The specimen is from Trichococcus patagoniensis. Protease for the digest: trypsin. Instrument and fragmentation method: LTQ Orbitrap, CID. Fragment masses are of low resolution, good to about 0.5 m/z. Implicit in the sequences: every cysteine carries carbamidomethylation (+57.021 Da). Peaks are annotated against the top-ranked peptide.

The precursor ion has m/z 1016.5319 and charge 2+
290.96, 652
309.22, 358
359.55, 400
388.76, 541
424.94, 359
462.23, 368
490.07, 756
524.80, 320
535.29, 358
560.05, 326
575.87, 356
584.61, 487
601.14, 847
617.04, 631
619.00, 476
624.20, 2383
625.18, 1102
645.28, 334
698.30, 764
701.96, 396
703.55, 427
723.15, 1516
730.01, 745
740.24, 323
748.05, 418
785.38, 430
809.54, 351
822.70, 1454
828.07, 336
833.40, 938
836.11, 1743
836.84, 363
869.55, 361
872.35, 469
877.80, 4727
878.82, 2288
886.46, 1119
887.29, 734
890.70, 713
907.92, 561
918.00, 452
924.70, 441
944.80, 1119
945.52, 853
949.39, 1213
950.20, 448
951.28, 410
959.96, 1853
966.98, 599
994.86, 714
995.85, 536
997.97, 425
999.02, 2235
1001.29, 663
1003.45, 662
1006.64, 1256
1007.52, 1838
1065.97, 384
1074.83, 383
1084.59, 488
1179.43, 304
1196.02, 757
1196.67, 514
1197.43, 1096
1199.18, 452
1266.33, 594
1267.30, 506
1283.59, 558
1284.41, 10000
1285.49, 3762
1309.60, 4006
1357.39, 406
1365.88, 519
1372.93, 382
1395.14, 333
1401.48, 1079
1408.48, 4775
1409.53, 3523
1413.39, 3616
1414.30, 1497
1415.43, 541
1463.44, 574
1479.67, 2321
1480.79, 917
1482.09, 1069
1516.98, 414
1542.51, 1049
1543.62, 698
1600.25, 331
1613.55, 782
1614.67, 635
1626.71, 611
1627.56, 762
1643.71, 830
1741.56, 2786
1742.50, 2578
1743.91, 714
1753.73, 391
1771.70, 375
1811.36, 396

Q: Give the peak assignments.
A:
| m/z | ion |
|---|---|
| 290.96 | y3 |
| 490.07 | b4 |
| 601.14 | b5-18 |
| 619.00 | b5 |
| 624.20 | y6 |
| 625.18 | y6 iso1 |
| 723.15 | y7 |
| 730.01 | b6-18 |
| 748.05 | b6 |
| 822.70 | y15^2+ |
| 828.07 | b7-17 |
| 836.11 | y8 |
| 886.46 | y16^2+ |
| 949.39 | y9 |
| 950.20 | y9 iso1 |
| 959.96 | y17^2+ |
| 1007.52 | precursor-18^2+ |
| 1179.43 | b10-17 |
| 1284.41 | y12 |
| 1285.49 | y12 iso1 |
| 1309.60 | b11 |
| 1408.48 | b12 |
| 1409.53 | b12 iso1 |
| 1413.39 | y13 |
| 1414.30 | y13 iso1 |
| 1479.67 | b13 |
| 1480.79 | b13 iso1 |
| 1542.51 | y14 |
| 1543.62 | y14 iso1 |
| 1643.71 | y15 |
| 1741.56 | b15 |
| 1742.50 | b15 iso1 |
| 1753.73 | y16-18 |
| 1771.70 | y16 |

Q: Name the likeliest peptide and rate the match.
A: IFQTEEPTHLLVAFDSGK, 0.99

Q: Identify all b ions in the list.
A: b4, b5, b6, b11, b12, b13 and b15.

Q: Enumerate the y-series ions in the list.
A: y3, y6, y7, y8, y9, y12, y13, y14, y15, y16 and y17.

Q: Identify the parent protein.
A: DNA polymerase I (polA, A0A2T5IQV1), residues 51 to 68.